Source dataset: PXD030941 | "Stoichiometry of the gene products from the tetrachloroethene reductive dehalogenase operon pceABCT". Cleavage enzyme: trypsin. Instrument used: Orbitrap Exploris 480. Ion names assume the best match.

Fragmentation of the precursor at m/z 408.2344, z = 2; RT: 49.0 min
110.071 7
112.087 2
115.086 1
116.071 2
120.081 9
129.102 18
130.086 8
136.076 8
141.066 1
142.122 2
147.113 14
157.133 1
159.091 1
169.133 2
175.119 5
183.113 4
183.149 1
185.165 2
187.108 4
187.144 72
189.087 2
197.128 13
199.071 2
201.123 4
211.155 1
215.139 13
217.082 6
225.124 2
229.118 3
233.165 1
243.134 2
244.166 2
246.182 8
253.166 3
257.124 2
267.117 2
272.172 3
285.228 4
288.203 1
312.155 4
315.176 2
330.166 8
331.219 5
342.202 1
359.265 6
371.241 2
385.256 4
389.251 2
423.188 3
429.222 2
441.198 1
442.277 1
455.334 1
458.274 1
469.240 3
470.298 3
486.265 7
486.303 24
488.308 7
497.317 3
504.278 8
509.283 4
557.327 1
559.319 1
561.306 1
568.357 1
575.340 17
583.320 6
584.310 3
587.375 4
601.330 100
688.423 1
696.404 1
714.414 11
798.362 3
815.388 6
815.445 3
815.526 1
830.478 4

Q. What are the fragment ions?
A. 112.09 immonium R-NH3 | 116.07 y1 | 187.14 a2 | 189.09 int. DT-CO | 197.13 b2-H2O | 199.07 int. DT-H2O | 201.12 int. LD-CO | 215.14 b2 | 217.08 int. DT | 229.12 int. LD | 272.17 y2 | 312.16 b3-H2O | 330.17 b3 | 371.24 int. TLR | 385.26 y3 | 486.27 int. DTLR | 486.30 y4 | 583.32 y5-H2O | 584.31 y5-NH3 | 601.33 y5 | 696.40 y6-H2O | 714.41 y6

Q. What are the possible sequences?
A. TLDTLRP 99%

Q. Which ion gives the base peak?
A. m/z 601.330 represents y5, namely the last 5 residues (DTLRP), charge 1+.

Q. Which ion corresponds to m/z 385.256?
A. Peak at m/z 385.256, assigned y3: the last 3 residues (LRP), charge 1+.

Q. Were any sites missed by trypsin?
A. None were missed.

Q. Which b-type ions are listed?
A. b2 and b3.